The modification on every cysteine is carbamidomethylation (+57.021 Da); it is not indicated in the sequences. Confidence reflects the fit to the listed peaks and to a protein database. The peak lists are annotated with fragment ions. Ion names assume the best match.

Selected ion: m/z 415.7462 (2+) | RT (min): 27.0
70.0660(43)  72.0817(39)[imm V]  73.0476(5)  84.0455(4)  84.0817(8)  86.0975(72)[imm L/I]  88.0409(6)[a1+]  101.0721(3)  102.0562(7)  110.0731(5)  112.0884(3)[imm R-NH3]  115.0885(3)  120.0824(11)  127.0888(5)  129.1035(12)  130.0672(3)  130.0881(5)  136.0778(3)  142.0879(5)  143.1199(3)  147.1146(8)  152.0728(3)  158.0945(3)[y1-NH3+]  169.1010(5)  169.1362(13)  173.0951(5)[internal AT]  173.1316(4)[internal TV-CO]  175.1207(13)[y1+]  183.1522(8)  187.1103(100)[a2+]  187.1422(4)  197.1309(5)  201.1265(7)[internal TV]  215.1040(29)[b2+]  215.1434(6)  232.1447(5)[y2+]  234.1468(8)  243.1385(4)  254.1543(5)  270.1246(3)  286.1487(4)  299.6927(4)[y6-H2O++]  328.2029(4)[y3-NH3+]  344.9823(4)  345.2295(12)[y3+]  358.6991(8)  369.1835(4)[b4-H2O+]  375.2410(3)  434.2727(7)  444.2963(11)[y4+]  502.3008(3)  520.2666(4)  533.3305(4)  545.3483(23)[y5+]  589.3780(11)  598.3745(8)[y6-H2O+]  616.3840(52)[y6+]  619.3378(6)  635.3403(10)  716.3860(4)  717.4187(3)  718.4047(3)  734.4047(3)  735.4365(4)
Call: DVATVLGR (0.99)
Modifications: none | Error: +14.5 ppm | Matched intensity: 59% | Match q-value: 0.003 | Protein: Nicastrin (NCSTN, Q92542) | Location: 489-496 | Organism: Homo sapiens | Termini: one end was not made by the enzyme | Order not shown by the fragments: D1-V2

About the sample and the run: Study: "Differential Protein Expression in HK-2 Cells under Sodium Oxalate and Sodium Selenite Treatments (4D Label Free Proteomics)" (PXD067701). Species: Homo sapiens. Sample conditions: strain: HK-2; material: cells. The protease here was trypsin. Measured on Q Exactive (HCD).